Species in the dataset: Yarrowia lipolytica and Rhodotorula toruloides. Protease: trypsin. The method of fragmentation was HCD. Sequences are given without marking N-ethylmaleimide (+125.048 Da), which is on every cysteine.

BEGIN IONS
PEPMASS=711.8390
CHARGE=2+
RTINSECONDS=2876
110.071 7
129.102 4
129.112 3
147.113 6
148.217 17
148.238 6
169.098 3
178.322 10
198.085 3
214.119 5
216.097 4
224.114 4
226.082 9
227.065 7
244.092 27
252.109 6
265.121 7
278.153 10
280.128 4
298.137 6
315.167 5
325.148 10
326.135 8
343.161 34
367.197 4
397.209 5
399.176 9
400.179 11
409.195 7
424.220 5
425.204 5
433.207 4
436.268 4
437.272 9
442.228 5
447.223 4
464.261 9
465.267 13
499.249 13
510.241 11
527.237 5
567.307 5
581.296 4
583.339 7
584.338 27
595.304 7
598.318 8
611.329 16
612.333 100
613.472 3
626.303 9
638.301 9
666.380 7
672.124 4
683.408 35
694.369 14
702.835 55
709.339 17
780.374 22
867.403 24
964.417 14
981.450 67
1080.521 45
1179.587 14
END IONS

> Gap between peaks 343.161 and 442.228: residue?
The difference is 99.067, which corresponds to valine (V), residue mass 99.068.

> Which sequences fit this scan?
QDVVNSAAQTMMK, secure

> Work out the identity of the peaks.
[(981.450, "y9"), (702.835, "parent-H2O++"), (1080.521, "y10"), (343.161, "b3"), (244.092, "b2"), (867.403, "y8"), (780.374, "y7"), (709.339, "y6"), (1179.587, "y11"), (964.417, "y9-NH3"), (510.241, "y4"), (278.153, "y2"), (325.148, "b3-H2O"), (226.082, "b2-H2O"), (638.301, "y5"), (326.135, "b3-NH3"), (227.065, "b2-NH3"), (409.195, "y3"), (147.113, "y1"), (214.119, "int VN"), (315.167, "a3"), (425.204, "b4-NH3"), (424.220, "b4-H2O"), (442.228, "b4"), (216.097, "a2"), (129.102, "y1-H2O"), (581.296, "y11-H2O++")]

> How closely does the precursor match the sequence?
The theoretical m/z is 711.8394, which gives an error of -0.6 ppm.